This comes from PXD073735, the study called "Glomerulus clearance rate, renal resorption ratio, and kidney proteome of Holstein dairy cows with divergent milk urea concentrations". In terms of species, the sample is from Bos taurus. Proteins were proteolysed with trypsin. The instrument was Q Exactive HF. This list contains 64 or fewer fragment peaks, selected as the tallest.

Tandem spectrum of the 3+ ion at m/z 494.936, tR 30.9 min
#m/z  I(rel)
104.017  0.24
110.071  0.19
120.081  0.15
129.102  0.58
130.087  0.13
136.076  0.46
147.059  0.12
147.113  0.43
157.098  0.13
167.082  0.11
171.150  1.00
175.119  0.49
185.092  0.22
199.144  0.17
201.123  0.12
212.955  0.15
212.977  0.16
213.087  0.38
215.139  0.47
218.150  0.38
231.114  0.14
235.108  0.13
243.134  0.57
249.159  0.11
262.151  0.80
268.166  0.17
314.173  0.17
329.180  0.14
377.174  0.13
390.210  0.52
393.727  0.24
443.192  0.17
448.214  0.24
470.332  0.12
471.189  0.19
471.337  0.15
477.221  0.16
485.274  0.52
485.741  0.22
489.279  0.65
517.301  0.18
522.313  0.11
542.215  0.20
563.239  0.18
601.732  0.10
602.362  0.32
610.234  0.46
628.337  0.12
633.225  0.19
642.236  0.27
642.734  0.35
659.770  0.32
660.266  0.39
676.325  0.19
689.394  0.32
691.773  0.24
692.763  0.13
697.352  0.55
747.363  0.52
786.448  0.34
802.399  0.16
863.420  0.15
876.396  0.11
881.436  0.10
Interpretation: KVAADPDPSLVSQR, 0.99
Mods: none
Calculated mass: 1481.7838 Da
Intensity explained: 24%
Protein match: Inositol oxygenase (MIOX, A7MBE4)
Location: 2-15
Species: Bos taurus
Precursor neutral mass: 1481.786 Da
Fragment ions:
- 175.119: y1+
- 390.210: y3+
- 393.727: y7++
- 485.274: b5+
- 489.279: y4+
- 602.362: y5+
- 689.394: y6+
- 697.352: b7+
- 786.448: y7+
- 863.420: b9-H2O+
- 881.436: b9+